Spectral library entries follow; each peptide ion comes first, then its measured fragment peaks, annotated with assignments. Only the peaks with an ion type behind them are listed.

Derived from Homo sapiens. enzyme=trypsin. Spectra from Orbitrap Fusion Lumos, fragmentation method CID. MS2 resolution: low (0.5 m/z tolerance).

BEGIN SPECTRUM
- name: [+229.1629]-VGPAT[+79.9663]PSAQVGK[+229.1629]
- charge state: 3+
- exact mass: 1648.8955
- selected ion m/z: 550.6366
         Peak m/z RelativeIntensity               ion
-----------------------------------------------------
            330.9             0.074              y4²⁺
            367.8             0.031        b6-H3PO4²⁺
            376.3             0.073                y1
            433.3             0.593                y2
            434.2             0.133        y2 isotope
            446.9             0.029        b8-H3PO4²⁺
            451.3             0.063          b7-H2O²⁺
            458.3             0.057              y7²⁺
            487.0             0.203          b8-H2O²⁺
            511.0             0.198        b9-H3PO4²⁺
            532.3             0.298                y3
            533.4             0.067        y3 isotope
            536.4             0.080            b4-H2O
            544.7             0.045        prec-H2O³⁺
            560.2             0.277 b10-H3PO4²⁺ or b9²⁺
            609.6             1.000             b10²⁺
            637.5             0.114          b5-H3PO4
            638.4             0.047  b5-H3PO4 isotope
            660.5             0.057                y4
            735.3             0.037                b5
            990.4             0.053                b8
            991.6             0.037        b8 isotope
END SPECTRUM
Conf.: 99%

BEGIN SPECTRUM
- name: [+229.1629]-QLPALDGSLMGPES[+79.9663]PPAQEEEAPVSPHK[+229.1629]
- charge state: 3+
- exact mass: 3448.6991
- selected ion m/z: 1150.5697
         Peak m/z RelativeIntensity               ion
-----------------------------------------------------
            376.3             0.045                y1
            471.3             0.053                b2
            513.2             0.056                y2
            610.3             0.120                y3
            697.3             0.069                y4
            698.4             0.029        y4 isotope
            864.1             0.081         y14-H2O²⁺
            867.3             0.170 b6 or y23-H3PO4³⁺
            873.4             1.000             y14²⁺
            893.4             0.233                y6
            894.4             0.116        y6 isotope
            907.7             0.086       y15-H3PO4²⁺
            964.4             0.065                y7
            965.3             0.041        y7 isotope
           1011.4             0.036                b8
           1020.6             0.039       y17-H3PO4²⁺
           1021.4             0.052             y16²⁺
           1069.6             0.038             y17²⁺
           1124.6             0.100                b9
           1125.7             0.027        b9 isotope
           1222.4             0.038                y9
           1243.8             0.103             b21²⁺
           1255.6             0.135               b10
           1312.7             0.065               b11
           1538.8             0.056               b13
           1539.8             0.067       b13 isotope
           1607.8             0.172         b14-H3PO4
           1647.8             0.034               y13
           1648.8             0.031       y13 isotope
END SPECTRUM
Conf.: 99%

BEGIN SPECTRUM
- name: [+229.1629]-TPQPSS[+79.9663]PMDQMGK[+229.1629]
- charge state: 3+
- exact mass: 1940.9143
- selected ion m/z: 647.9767
         Peak m/z RelativeIntensity               ion
-----------------------------------------------------
            331.3             0.043                b1
            376.3             0.126                y1
            433.3             0.868                y2
            434.3             0.175        y2 isotope
            518.6             0.236              y7²⁺
            556.3             0.364                b3
            557.4             0.118        b3 isotope
            564.2             0.271                y3
            565.2             0.089        y3 isotope
            680.7             0.164         b10-H2O²⁺
            690.0             0.275             b10²⁺
            692.3             0.038                y4
            694.0             0.239             y10²⁺
            746.4             0.152         b11-H2O²⁺
            755.6             1.000             b11²⁺
            809.4             0.181          b6-H3PO4
            810.4             0.053  b6-H3PO4 isotope
END SPECTRUM
Conf.: 95%